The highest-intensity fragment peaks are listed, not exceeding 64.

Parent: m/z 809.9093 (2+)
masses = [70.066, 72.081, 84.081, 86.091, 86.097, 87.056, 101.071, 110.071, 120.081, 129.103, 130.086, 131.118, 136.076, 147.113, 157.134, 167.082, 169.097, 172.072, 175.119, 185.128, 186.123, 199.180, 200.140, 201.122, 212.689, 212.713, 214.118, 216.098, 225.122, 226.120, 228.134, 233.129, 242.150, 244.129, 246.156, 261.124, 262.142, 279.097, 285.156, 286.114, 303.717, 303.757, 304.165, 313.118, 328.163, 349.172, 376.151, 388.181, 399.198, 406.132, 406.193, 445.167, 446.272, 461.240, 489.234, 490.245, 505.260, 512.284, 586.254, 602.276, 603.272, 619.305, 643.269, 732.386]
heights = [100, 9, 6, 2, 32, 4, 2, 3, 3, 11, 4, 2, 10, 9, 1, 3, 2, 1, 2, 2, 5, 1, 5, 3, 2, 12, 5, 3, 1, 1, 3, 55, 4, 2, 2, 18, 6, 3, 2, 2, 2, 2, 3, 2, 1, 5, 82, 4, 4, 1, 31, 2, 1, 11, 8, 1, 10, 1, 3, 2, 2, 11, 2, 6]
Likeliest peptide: PYDINGNILNVGSDK
Confidence: high, 99%
Elemental formula: C70H111N19O25 | Monoisotopic mass: 1617.7999 Da | Share of listed intensity explained: 88% | Measured neutral mass: 1617.804 Da
Explained peaks: [(70.066, "P immonium"), (72.081, "V immonium"), (84.081, "K-NH3 immonium"), (86.097, "L/I immonium"), (87.056, "N immonium"), (129.103, "y1-H2O+"), (130.086, "y1-NH3+"), (136.076, "Y immonium"), (147.113, "y1+"), (172.072, "int(NG)"), (186.123, "int(NV-CO)"), (200.140, "int(IN-CO)"), (214.118, "int(NV)"), (228.134, "int(IN)"), (233.129, "a2+"), (244.129, "y2-H2O+"), (261.124, "b2+"), (262.142, "y2+"), (279.097, "int(YD)"), (285.156, "int(ING)"), (286.114, "int(NGN)"), (349.172, "y3+"), (376.151, "b3+"), (388.181, "y4-H2O+"), (399.198, "int(INGN)"), (406.193, "y4+"), (461.240, "a4+"), (489.234, "b4+"), (505.260, "y5+"), (586.254, "b5-NH3+"), (602.276, "y6-NH3+"), (603.272, "b5+"), (619.305, "y6+"), (643.269, "b6-NH3+"), (732.386, "y7+")]

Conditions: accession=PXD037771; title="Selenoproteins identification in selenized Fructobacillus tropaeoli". This one is from Fructobacillus tropaeoli. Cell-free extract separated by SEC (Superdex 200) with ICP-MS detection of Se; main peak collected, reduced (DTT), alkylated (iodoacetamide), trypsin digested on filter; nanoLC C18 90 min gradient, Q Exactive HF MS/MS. Conditions of this sample: strain: CRL 2034; material: cell-free extract; medium: MRSf; time: 24 h growth; extract: size-exclusion chromatography selenium peak fraction, trypsin digest. The digest was prepared with trypsin. Instrument = Q Exactive HF; fragmentation = HCD.